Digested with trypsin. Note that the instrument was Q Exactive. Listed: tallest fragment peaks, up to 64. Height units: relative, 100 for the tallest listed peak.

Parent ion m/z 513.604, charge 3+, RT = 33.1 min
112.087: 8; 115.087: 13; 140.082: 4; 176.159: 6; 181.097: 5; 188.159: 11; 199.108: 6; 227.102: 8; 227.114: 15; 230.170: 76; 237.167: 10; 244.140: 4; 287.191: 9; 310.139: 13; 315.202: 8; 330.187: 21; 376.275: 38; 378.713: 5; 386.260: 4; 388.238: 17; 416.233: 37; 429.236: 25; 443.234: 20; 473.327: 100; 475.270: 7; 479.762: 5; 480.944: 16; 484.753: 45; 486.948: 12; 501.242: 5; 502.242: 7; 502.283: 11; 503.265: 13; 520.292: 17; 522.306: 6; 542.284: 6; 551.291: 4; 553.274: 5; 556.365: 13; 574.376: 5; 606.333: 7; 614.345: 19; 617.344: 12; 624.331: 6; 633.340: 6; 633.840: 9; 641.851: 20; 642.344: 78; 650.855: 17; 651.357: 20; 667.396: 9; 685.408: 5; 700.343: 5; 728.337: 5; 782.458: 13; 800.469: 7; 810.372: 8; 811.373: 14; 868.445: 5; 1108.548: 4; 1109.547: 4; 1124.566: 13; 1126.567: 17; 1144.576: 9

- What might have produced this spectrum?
  (tmt)-GESRPET(ph)PK(tmt)
Estimated probability: 99%

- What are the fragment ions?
  - 112.087: R-NH3 immonium
- 199.108: PE-CO internal
- 227.102: PE internal
- 230.170: cleaved tag
- 237.167: y2++
- 244.140: SR internal
- 287.191: b1
- 330.187: b4++
- 376.275: y1
- 378.713: b5++
- 388.238: a2
- 416.233: b2
- 443.234: b6++
- 473.327: y2
- 475.270: a3
- 480.944: prec-H3PO4+++
- 484.753: b7-H3PO4++
- 503.265: b3
- 556.365: y3-H3PO4
- 642.344: b4-NH3
- 685.408: y4-H3PO4
- 782.458: y5-H3PO4

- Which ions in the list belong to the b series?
  b1, b2, b3, b4, b5 and b6.

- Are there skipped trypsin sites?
  No.